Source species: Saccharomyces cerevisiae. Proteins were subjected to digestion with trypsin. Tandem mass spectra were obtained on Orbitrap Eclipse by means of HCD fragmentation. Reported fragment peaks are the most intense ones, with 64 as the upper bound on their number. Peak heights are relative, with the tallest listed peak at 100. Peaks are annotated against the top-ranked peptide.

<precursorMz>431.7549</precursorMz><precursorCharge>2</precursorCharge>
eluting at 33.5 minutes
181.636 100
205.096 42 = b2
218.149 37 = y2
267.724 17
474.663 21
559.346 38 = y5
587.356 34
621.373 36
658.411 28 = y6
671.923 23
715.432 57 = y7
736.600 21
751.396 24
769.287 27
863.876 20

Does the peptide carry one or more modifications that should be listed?
Negative.

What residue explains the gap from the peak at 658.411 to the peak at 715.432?
With a residue mass of 57.021, glycine (G) matches the gap of 57.021.

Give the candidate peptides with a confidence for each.
FGVIIDAK
Match probability: 0.99

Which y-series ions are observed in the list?
y2, y5, y6 and y7.